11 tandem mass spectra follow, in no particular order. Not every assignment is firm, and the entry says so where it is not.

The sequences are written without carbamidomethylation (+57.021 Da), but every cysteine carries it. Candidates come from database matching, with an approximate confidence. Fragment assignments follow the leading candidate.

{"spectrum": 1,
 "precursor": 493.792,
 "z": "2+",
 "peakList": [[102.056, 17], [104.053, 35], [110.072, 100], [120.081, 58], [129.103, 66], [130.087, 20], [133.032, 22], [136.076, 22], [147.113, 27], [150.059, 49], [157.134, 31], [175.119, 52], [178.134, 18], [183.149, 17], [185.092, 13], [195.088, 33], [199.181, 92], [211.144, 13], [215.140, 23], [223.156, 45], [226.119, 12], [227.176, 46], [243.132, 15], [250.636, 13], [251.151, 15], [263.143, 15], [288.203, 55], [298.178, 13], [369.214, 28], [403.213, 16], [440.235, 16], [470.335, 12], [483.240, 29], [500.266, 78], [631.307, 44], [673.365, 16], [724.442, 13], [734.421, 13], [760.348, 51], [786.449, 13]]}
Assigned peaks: 175.119: y1 +R | 288.203: y2 +L | 786.449: y6
Likeliest peptide: TVDRNLLR
Certainty: 0.60

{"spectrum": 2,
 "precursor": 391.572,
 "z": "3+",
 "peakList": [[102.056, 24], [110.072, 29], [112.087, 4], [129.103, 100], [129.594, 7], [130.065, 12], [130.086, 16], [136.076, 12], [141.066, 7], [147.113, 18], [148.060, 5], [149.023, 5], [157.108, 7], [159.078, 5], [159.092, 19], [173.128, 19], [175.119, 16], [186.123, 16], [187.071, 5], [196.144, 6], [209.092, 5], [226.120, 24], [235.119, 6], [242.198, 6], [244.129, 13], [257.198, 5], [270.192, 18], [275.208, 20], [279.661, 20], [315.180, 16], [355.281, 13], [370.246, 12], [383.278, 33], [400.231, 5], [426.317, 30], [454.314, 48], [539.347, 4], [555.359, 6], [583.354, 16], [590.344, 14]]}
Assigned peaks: 147.113: y1 +K | 275.208: y2 +K | 590.344: y5 +SLD | 270.192: b2 +RI | 383.278: b3 +L | 454.314: b4 +A | 583.354: b5 +E | 129.103: y1-18 | 130.086: y1-17 | 257.198: y2-18 | 129.594: y2-17^2 | 242.198: a2 | 355.281: a3 | 426.317: a4 | 555.359: a5 | 102.056: immonium E | 112.087: immonium R-17
Likeliest peptide: RILAESLDKK
Certainty: 0.99
Modifications: none | Residues whose order the peaks leave open: R1-I2, S6-D8

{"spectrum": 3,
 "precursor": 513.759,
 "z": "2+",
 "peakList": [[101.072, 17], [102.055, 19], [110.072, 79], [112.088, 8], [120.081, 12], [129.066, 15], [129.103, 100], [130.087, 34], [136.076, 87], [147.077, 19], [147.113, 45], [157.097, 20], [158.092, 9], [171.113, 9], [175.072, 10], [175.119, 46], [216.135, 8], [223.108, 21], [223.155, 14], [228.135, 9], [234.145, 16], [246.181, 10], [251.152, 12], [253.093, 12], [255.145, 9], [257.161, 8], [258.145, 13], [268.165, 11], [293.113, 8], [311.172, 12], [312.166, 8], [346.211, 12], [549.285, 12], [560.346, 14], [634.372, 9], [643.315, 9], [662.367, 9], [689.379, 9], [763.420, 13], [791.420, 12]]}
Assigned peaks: 147.113: y1 +K | 346.211: y3 +AQ | 560.346: y5 +TI | 689.379: y6 +E | 175.072: b2 +SS | 129.103: y1-18 | 130.087: y1-17 | 257.161: y2-18 | 258.145: y2-17 | 147.077: a2 | 101.072: immonium Q | 102.055: immonium E | 136.076: immonium Y
Likeliest peptide: SSYETIAQK
Certainty: 0.99
Modifications: none | Residues whose order the peaks leave open: T5-I6, A7-Q8

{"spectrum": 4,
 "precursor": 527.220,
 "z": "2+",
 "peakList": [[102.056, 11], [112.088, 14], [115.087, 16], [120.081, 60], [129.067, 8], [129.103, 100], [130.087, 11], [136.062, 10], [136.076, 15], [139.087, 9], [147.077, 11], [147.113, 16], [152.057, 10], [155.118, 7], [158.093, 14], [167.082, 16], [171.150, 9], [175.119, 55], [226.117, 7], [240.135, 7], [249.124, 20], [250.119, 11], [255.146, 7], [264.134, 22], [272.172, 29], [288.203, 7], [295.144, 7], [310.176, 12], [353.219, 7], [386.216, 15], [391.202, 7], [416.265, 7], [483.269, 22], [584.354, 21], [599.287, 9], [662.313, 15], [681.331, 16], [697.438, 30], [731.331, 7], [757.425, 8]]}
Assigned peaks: 147.113: y1 +K | 310.176: y2 +Y | 599.287: y5 +SAM | 129.103: y1-18 | 130.087: y1-17 | 391.202: y7-98^2 | 147.077: a2 | 136.076: immonium Y
Likeliest peptide: SSS[+79.9663]LSAMYK
Certainty: 0.50
Close rivals: S[+79.9663]SSLSAMYK - 0.25; SS[+79.9663]SLSAMYK - 0.15

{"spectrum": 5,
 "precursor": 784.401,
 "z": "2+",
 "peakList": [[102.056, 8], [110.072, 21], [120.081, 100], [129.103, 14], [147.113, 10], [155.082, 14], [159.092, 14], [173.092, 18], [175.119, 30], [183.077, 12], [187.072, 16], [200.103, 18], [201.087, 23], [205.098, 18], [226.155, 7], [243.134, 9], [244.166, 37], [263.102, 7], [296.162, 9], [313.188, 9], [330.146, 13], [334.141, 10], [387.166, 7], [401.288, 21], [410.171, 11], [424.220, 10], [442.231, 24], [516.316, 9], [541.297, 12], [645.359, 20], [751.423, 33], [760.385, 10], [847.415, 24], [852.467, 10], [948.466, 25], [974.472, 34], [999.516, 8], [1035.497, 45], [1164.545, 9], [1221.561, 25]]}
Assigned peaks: 175.119: y1 +R | 751.423: y7 | 852.467: y8 +T | 110.072: immonium H | 120.081: immonium F
Likeliest peptide: VMPGPSFTPLSAAHR
Certainty: 0.60

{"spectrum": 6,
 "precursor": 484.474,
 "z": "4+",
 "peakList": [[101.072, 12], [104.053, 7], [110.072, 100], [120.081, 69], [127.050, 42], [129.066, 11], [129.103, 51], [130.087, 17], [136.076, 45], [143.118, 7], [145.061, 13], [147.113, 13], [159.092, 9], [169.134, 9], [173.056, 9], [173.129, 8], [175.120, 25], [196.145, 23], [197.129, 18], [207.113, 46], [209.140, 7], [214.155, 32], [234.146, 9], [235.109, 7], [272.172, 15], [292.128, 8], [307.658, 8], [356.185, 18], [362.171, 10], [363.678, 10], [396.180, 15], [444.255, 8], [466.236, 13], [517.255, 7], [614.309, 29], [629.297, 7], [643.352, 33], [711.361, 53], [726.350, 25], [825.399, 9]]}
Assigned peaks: 175.120: y1 +R | 272.172: y2 +P | 517.255: y4 +MN | 614.309: y5 +P | 307.658: y5^2 | 711.361: y6 +P | 356.185: y6^2 | 825.399: y7 +N | 173.056: b2 +GD | 145.061: a2 | 292.128: a3 | 104.053: immonium M | 110.072: immonium H | 120.081: immonium F
Likeliest peptide: GDFTCHVGVHNPPMNPR
Certainty: 0.90
Modifications: only the fixed ones | Residues whose order the peaks leave open: G1-D2, F3-H10, M14-N15

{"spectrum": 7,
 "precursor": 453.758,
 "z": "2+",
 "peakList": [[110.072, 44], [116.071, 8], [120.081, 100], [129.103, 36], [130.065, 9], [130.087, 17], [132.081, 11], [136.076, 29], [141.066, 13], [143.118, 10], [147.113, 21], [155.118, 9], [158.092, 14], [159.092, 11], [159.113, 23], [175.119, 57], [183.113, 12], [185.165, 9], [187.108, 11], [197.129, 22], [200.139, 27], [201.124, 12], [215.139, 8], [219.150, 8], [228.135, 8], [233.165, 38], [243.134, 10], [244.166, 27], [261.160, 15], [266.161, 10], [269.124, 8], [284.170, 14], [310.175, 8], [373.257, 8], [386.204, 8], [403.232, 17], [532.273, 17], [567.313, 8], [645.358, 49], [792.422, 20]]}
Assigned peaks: 175.119: y1 +R | 403.232: y3 +VE | 532.273: y4 +E | 645.358: y5 +L | 792.422: y6 +F | 261.160: b2 +IF | 158.092: y1-17 | 386.204: y3-17 | 233.165: a2 | 215.139: internal LE-28 | 243.134: internal LE | 120.081: immonium F
Likeliest peptide: IFLEVER isolated at M+1
Certainty: 0.90
Modifications: none | Residues whose order the peaks leave open: V5-E6

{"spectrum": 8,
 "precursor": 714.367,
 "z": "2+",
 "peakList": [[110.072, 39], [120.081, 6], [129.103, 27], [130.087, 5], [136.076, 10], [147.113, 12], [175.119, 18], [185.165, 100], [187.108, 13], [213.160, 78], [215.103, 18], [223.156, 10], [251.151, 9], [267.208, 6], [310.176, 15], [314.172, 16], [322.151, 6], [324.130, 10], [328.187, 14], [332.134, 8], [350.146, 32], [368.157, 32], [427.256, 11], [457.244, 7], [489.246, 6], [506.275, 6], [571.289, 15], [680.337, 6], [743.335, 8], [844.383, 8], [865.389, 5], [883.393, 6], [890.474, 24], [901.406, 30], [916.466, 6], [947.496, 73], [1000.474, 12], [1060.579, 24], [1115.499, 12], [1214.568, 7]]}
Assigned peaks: 175.119: y1 +R | 506.275: y4 +PFS | 680.337: y6 +SS | 890.474: y8 +PL | 947.496: y9 +G | 1060.579: y10 +L | 368.157: b3 +ETH | 489.246: y4-17 | 350.146: b3-18 | 110.072: immonium H | 120.081: immonium F
Likeliest peptide: ETHLGPLSSPFSR
Certainty: 0.99
Modifications: none | Residues whose order the peaks leave open: E1-H3, P6-L7, P10-S12
Further peaks fit a co-eluting peptide: VLVDVGTGDNFYK (2+, m/z 713.86): 147.113: y1 | 213.160: b2 | 310.176: y2 | 427.256: b4 | 457.244: y3 | 571.289: y4 | 743.335: y6 | 844.383: y7 | 901.406: y8 | 1000.474: y9 | 1115.499: y10 | 1214.568: y11

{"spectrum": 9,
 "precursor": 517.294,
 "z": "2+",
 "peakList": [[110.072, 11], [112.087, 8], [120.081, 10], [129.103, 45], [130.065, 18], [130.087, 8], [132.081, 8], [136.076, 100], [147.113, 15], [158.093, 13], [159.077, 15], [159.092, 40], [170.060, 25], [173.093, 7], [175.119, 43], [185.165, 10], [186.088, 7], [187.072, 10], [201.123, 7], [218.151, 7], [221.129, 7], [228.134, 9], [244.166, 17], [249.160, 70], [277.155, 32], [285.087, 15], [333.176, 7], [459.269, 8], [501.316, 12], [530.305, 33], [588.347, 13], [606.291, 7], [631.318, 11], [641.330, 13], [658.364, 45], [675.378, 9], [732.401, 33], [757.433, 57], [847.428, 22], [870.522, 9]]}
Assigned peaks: 175.119: y1 +R | 459.269: y4 +NVA | 530.305: y5 +A | 658.364: y6 +Q | 757.433: y7 +V | 870.522: y8 +L | 277.155: b2 +YL | 158.093: y1-17 | 249.160: a2 | 186.088: internal AN | 228.134: internal VQ | 112.087: immonium R-17 | 136.076: immonium Y
Likeliest peptide: YLVQANVAR
Certainty: 0.99
Modifications: none | Residues whose order the peaks leave open: N6-A8

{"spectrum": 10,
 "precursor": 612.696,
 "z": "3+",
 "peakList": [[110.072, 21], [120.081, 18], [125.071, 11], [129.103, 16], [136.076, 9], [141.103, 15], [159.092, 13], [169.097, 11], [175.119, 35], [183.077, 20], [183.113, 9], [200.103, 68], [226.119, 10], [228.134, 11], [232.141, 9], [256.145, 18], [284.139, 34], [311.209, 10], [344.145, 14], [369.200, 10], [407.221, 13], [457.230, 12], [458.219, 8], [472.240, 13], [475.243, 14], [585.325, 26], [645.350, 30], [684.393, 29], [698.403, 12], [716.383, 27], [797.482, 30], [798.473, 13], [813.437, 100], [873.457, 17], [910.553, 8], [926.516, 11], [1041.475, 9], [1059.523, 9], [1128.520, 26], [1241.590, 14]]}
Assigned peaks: 175.119: y1 +R | 475.243: y3 +YH | 645.350: y5 +GI | 716.383: y6 +A | 813.437: y7 +P | 407.221: y7^2 | 926.516: y8 +L | 684.393: b6 | 797.482: b7 +I | 910.553: b8 +I | 457.230: y3-18 | 458.219: y3-17 | 141.103: internal PA-28 | 169.097: internal PA | 226.119: internal PAG | 344.145: internal DDL | 472.240: internal KDDL | 110.072: immonium H | 136.076: immonium Y
Likeliest peptide: LVKDDLIILPAGIYHR
Certainty: 0.99
Modifications: none | Residues whose order the peaks leave open: L1-L6, G12-I13, Y14-H15

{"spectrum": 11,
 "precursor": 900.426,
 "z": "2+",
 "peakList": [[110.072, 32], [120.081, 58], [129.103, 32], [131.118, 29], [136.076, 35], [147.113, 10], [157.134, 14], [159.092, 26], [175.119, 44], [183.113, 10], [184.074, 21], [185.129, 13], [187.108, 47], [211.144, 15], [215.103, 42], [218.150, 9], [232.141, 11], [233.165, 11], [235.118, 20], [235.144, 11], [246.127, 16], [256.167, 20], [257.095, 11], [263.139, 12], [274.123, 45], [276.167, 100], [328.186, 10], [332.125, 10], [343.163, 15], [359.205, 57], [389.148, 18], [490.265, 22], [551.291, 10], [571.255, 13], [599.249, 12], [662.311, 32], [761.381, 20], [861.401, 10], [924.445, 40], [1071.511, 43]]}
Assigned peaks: 175.119: y1 +R | 276.167: y2 +T | 490.265: y4 +VD | 662.311: y6 +GD | 761.381: y7 +V | 924.445: y8 +Y | 1071.511: y9 +F | 274.123: b2 +LC | 599.249: b5-17 | 246.127: a2 | 187.108: internal DV-28 | 215.103: internal DV | 235.144: internal YV-28 | 263.139: internal YV | 343.163: internal LDN | 389.148: internal CLD | 120.081: immonium F | 136.076: immonium Y
Likeliest peptide: LCLDNLFYVGDVDTR
Certainty: 0.90
Modifications: only the fixed ones | Residues whose order the peaks leave open: L1-C2, L3-L6, G10-D11, V12-D13

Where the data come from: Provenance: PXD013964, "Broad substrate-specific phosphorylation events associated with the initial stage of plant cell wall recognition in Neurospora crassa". The sample was sourced from Neurospora crassa. Proteins were proteolysed with trypsin. Measured on Q Exactive.